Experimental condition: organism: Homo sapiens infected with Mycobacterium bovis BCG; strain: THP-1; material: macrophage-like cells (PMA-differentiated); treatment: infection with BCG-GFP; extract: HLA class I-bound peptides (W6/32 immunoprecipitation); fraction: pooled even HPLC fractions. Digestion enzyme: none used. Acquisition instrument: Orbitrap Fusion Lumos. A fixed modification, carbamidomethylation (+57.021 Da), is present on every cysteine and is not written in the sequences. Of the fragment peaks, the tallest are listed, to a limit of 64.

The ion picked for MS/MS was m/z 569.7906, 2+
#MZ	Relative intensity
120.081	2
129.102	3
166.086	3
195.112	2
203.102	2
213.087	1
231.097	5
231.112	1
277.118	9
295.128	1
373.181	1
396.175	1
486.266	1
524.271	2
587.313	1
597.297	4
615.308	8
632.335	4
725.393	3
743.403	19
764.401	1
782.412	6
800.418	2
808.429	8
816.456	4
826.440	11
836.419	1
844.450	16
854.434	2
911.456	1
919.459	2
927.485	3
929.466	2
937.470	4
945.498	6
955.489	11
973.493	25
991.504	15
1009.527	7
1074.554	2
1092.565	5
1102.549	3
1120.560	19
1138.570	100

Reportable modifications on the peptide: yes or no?
No reportable modification.

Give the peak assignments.
166.086 y1 +F, 295.128 y2 +E, 396.175 y3 +T, 524.271 y4 +K, 1009.527 y8, 373.181 b3 +ESR, 486.266 b4 +L, 615.308 b5 +E, 743.403 b6 +K, 844.450 b7 +T, 973.493 b8 +E, 277.118 y2-H2O, 597.297 b5-H2O, 725.393 b6-H2O, 826.440 b7-H2O, 955.489 b8-H2O, 587.313 a5, 816.456 a7, 945.498 a8, 1138.570 precursor, 203.102 internal-TE-CO, 213.087 internal-TE-H2O, 231.097 internal-TE, 120.081 immonium F

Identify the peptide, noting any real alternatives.
1) ESRLEKTEF - very high, 99%

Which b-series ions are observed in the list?
b3, b4, b5, b6, b7 and b8.